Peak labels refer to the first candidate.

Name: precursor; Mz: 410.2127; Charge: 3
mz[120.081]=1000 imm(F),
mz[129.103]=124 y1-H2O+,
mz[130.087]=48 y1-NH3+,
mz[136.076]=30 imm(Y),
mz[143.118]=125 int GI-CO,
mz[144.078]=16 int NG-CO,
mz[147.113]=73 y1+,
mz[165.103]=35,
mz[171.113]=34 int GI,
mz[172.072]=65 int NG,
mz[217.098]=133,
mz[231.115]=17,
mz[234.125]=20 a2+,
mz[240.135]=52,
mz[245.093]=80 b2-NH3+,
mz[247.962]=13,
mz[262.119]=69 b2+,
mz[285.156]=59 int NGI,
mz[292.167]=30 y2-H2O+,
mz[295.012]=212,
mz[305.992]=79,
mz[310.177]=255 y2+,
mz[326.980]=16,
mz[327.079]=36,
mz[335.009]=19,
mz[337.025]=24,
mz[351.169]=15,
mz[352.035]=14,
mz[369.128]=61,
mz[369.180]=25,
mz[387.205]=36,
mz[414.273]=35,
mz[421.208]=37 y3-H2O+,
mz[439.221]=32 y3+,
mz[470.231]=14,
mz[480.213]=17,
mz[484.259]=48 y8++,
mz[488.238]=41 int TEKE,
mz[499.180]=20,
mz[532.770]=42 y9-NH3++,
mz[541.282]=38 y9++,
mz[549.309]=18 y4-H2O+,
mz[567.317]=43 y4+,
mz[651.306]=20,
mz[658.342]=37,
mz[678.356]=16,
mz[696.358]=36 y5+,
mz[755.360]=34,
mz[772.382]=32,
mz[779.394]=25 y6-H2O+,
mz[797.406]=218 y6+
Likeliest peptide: FNGITEKEYK
Chance of being right: 99%
Modified residues: none
Precursor error: +2.2 ppm
Matched intensity: 72%
Protein match: Ubiquitin carboxyl-terminal hydrolase 39 (USP39, Q53GS9)
Protein positions: 422-431
Organism: Homo sapiens
Neutral mass: 1227.616 Da
Order not fixed by the main ion series: G3-I4

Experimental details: The sample is from Homo sapiens. Digestion of the proteins employed trypsin. Peptides were fragmented with HCD.